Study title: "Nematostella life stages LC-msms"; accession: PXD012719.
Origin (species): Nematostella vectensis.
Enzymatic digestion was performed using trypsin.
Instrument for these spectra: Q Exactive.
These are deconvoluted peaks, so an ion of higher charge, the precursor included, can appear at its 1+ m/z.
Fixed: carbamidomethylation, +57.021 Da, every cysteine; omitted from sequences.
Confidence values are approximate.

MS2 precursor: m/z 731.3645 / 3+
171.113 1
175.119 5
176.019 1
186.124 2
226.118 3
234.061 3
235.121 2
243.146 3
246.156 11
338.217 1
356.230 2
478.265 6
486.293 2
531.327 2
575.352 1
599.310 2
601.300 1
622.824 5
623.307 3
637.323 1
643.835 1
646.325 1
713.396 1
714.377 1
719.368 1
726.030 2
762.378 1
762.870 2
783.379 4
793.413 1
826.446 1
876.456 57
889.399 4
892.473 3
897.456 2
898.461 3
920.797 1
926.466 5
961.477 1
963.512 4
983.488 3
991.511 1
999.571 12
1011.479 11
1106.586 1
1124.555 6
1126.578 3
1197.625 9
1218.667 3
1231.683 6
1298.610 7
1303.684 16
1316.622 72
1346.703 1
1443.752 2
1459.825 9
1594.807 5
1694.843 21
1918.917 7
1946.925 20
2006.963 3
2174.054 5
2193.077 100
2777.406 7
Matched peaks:
175.119 y1
246.156 y2
876.456 y8
1303.684 y11
646.325 y16+++
889.399 b8
601.300 b10++
1316.622 b11
1946.925 b17
762.378 y7-NH3
643.835 y11-NH3++
2006.963 y17-NH3
1298.610 b11-H2O
1918.917 a17
171.113 internal VA
Call: APSFEEIDRRDPVAFSEAR
Conf.: strong, 90%
Calculated mass: 2191.0658 Da | Bond coverage: 6 of 18 | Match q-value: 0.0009 | Organism: Nematostella vectensis